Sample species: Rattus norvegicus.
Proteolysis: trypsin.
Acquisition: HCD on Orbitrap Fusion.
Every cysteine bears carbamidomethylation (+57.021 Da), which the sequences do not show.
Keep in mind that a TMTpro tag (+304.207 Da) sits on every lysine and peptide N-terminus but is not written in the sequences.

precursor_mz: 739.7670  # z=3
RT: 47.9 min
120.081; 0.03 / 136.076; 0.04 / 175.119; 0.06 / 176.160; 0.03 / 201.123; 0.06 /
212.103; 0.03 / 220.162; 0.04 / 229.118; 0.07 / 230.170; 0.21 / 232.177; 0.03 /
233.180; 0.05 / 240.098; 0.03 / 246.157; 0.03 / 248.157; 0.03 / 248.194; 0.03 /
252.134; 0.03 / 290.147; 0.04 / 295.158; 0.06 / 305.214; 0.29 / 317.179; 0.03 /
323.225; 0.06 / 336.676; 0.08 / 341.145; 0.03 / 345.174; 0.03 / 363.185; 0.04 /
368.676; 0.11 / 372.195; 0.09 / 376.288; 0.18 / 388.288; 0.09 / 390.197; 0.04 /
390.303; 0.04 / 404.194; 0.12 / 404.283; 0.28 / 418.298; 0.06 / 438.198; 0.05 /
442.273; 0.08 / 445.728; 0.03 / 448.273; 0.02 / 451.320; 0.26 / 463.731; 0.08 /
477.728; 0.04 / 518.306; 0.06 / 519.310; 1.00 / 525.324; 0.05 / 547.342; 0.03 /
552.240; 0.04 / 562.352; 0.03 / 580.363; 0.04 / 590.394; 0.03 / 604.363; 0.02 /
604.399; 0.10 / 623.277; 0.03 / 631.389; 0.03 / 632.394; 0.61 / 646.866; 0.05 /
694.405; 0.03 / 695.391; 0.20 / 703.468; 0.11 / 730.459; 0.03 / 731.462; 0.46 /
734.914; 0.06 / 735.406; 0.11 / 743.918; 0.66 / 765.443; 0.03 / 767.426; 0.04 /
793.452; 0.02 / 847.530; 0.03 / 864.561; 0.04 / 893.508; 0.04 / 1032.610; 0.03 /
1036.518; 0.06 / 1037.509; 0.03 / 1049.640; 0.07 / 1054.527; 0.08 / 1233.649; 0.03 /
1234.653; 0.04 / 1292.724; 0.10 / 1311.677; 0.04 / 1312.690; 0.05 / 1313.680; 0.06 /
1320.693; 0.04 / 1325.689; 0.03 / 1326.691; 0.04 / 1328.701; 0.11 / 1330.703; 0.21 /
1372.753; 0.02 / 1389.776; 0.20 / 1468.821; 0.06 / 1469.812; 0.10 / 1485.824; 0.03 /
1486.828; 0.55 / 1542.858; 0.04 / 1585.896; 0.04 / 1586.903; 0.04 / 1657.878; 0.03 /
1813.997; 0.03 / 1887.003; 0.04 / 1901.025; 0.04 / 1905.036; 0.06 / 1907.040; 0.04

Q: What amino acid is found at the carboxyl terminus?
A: Lysine, i.e. K.

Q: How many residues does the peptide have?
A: 16 amino acid residues.

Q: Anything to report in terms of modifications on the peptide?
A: No modifications to list.

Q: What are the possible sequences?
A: VDIVPPGGENAGSLRK (prob. 0.99)

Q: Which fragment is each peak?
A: b2 at 519.310; y12^2 at 743.918; b3 at 632.394; y12 at 1486.828; b4 at 731.462; cleaved tag at 305.214; b1 at 404.283; y1 at 451.320; y11^2 at 695.391; y11 at 1389.776; a1 at 376.288; y12-NH3^2 at 735.406; a4 at 703.468; a3 at 604.399; y10 at 1292.724; y12-NH3 at 1469.812; internal DI at 229.118; y7 at 1049.640; internal SL at 201.123; y12-H2O at 1468.821; y12-H2O^2 at 734.914; internal PPGGE at 438.198; y10^2 at 646.866; y7^2 at 525.324; y13 M+1 at 1586.903; y5 at 864.561; y13 at 1585.896; internal PPGGEN at 552.240; y5-NH3 at 847.530; y15 at 1813.997; y7-NH3 at 1032.610; internal PPG at 252.134; internal PGG at 212.103; y2-NH3 at 590.394; internal PGGE at 341.145; y13^2 at 793.452; y11-NH3 at 1372.753

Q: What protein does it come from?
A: G protein-regulated inducer of neurite outgrowth 1 (Gprin1, A0A8I6AJM0), residues 172 to 187.

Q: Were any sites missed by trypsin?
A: Missed sites: 1, after R15.

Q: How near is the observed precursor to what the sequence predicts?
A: The calculated m/z is 739.7664, so the error is +0.8 ppm.

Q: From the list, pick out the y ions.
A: y1, y5, y7, y10, y11, y12, y13 and y15.